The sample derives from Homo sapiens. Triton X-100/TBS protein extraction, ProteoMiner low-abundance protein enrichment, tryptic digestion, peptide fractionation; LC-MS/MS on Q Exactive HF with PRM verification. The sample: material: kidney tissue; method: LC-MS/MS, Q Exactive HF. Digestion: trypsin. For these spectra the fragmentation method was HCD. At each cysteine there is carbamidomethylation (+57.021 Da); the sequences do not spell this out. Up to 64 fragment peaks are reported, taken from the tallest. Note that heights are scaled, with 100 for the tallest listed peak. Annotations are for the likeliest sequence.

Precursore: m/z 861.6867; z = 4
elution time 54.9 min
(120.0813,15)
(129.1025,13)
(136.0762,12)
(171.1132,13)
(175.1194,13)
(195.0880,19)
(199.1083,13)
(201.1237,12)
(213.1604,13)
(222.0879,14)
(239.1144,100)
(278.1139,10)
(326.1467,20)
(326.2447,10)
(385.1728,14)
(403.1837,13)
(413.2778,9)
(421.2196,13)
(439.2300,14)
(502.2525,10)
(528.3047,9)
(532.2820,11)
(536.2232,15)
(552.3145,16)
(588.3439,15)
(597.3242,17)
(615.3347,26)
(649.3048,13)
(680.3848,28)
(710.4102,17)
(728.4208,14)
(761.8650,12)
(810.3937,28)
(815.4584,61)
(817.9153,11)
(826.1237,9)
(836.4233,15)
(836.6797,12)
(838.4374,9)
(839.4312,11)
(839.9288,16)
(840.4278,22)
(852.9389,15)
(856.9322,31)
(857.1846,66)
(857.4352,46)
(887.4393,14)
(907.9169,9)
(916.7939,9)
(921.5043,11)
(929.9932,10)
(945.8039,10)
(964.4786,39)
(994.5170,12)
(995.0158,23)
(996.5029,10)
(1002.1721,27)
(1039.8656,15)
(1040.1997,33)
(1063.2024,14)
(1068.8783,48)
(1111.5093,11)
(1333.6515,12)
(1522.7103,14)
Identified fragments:
| m/z | ion |
|---|---|
| 136.0762 | imm Y |
| 171.1132 | internal LG |
| 175.1194 | y1 |
| 201.1237 | internal SL |
| 239.1144 | b2 |
| 326.1467 | b3 |
| 421.2196 | b4-H2O |
| 439.2300 | b4 |
| 532.2820 | y10²⁺ |
| 552.3145 | b5 |
| 588.3439 | y6 |
| 815.4584 | y15²⁺ |
| 836.4233 | b9-H2O |
| 838.4374 | y8 |
| 856.9322 | prec-H2O⁴⁺ |
| 857.1846 | prec-NH3⁴⁺ |
| 857.4352 | prec-NH3⁴⁺ 13C |
| 929.9932 | y17²⁺ |
| 964.4786 | y27³⁺ |
| 994.5170 | y18²⁺ |
| 995.0158 | y18²⁺ 13C |
| 1002.1721 | y28³⁺ |
| 1039.8656 | y29³⁺ |
| 1040.1997 | y29³⁺ 13C |
| 1068.8783 | y30³⁺ |
Peptide matches:
1. THSLLGSGTTEENKENDLRPSLPQSYAATVAR as its M+1 isotope | 90%
Modified residues: none | Molecular formula: C145H236N44O53 | Calculated monoisotopic mass: 3441.7124 Da | Intensity explained: 56% | Protein's organism: Homo sapiens | Order taken from the database: T1-H2, G6-K14, N16-D17, L18-L22, P23-Q24, S25-Y26, A27-A31